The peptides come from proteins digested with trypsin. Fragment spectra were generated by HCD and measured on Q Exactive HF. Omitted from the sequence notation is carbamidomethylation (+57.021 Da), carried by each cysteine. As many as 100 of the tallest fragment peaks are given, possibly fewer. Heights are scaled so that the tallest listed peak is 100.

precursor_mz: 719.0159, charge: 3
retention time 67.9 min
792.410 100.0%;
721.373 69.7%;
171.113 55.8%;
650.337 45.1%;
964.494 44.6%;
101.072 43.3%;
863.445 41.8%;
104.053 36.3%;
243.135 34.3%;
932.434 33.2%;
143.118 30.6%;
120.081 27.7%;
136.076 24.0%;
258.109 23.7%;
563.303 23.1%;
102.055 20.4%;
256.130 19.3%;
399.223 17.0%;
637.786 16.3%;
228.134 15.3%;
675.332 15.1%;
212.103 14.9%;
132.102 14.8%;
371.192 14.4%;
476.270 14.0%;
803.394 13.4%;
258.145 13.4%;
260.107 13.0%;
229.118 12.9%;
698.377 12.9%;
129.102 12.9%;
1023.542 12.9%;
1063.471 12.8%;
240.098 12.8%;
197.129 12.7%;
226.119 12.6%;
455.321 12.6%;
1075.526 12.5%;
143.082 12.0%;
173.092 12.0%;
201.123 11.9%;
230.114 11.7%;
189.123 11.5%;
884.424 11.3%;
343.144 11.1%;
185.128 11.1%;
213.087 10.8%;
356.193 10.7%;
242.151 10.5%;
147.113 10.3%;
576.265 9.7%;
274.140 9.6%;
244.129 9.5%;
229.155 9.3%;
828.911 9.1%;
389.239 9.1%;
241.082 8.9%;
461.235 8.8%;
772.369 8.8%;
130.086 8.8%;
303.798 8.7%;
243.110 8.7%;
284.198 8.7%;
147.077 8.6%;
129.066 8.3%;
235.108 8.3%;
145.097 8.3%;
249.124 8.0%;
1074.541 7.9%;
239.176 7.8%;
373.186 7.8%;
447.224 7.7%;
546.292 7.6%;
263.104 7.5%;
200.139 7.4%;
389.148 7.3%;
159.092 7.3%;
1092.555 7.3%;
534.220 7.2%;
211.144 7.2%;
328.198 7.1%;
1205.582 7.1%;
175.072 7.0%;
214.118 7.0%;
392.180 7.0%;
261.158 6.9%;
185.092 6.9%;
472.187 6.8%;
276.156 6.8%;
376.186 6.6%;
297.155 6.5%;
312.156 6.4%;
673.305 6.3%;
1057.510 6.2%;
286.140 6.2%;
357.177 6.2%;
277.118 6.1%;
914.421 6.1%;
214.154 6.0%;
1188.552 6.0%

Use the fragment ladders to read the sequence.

Precursor m/z = 719.0159, charge = 3+, neutral mass = 2154.026 Da.

y ions read from the C-terminal end; the starting point is water plus a proton (19.018):
y1 147.113: +128.095 = K
y2 276.156: +129.043 = E
y3 389.239: +113.083 = L/I
y4 476.270: +87.031 = S
y5 563.303: +87.033 = S
y6 650.337: +87.034 = S
y7 721.373: +71.036 = A
y8 792.410: +71.037 = A
y9 863.445: +71.035 = A
y10 964.494: +101.049 = T
y11 1092.555: +128.061 = Q
Intact peptide (MH+) less the final y ion: 1062.48 = a stretch of undetermined residues

The b-ion series, read from the N-terminus, with a start of 1.007 (one proton):
b2 171.113: +170.106 = a gap that may be A + V, or G + L/I (this step gives no order)
b3 284.198: +113.085 = L/I
b4 399.223: +115.025 = D
b5 546.292: +147.069 = F
b6 675.332: +129.040 = E
b7 803.394: +128.062 = Q
b8 932.434: +129.040 = E
b9 1063.471: +131.037 = M

Putting the steps together: [170.106]LDFEQEMQTAAASSSLEK. This is not a full sequence. L is written for L/I.

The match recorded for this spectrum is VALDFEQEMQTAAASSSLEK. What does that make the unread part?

VA weighs 170.106, for the gap of 170.106.
Peptide mass: 2154.015 Da (calculated).

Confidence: very high, 99%
Fragment ions:
* 147.113 = y1
* 276.156 = y2
* 389.239 = y3
* 476.270 = y4
* 563.303 = y5
* 650.337 = y6
* 721.373 = y7
* 792.410 = y8
* 863.445 = y9
* 964.494 = y10
* 1092.555 = y11
* 171.113 = b2
* 284.198 = b3
* 399.223 = b4
* 546.292 = b5
* 675.332 = b6
* 803.394 = b7
* 932.434 = b8
* 1063.471 = b9
* 129.102 = y1-H2O
* 130.086 = y1-NH3
* 258.145 = y2-H2O
* 1074.541 = y11-H2O
* 1075.526 = y11-NH3
* 1205.582 = y12-H2O
* 914.421 = b8-H2O
* 143.118 = a2
* 143.082 = internal AA
* 145.097 = internal TA-CO
* 147.077 = internal SS-CO
* 173.092 = internal TA
* 175.072 = internal SS
* 185.128 = internal AL
* 201.123 = internal SL
* 212.103 = internal QT-H2O
* 214.118 = internal AAA
* 226.119 = internal TAA-H2O
* 229.118 = internal LD
* 230.114 = internal QT
* 235.108 = internal DF-CO
* 240.098 = internal EQ-H2O
* 243.135 = internal LE
* 244.129 = internal TAA
* 249.124 = internal FE-CO
* 258.109 = internal EQ
* 260.107 = internal MQ
* 263.104 = internal DF
* 277.118 = internal FE
* 376.186 = internal LDF
* 389.148 = internal QEM
* 447.224 = internal ALDF
* 534.220 = internal FEQE
* 101.072 = Q immonium
* 102.055 = E immonium
* 104.053 = M immonium
* 120.081 = F immonium